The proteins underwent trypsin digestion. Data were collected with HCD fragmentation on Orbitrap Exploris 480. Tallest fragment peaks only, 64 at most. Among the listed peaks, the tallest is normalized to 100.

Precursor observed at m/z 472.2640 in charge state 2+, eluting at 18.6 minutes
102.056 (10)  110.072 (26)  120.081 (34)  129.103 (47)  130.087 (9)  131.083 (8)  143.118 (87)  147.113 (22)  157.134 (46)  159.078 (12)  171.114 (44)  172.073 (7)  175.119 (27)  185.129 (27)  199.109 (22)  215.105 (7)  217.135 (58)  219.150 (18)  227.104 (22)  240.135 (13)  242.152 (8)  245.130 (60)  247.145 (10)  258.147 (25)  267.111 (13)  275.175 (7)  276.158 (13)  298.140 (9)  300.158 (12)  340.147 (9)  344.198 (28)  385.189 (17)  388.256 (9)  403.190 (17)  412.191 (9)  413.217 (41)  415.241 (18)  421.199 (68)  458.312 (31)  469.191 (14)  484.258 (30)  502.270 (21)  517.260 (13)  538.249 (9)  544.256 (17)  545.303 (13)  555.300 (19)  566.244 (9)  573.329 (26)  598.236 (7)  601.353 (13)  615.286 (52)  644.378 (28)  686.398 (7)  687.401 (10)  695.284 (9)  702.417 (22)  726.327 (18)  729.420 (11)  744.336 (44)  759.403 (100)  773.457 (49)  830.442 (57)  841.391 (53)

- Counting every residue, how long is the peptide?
  9 residues.

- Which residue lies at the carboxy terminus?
  Arginine, i.e. R.

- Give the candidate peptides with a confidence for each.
  LADADGILR (0.90)

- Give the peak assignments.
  {"157.134": "a2", "175.119": "y1", "185.129": "b2", "300.158": "b3", "458.312": "y4", "644.378": "y6", "759.403": "y7", "830.442": "y8"}

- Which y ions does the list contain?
  y1, y4, y6, y7 and y8.

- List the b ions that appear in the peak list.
  b2 and b3.

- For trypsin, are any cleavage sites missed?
  No site was missed.

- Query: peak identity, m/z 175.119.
  m/z 175.119 is y1: the last residue (R), charge 1+.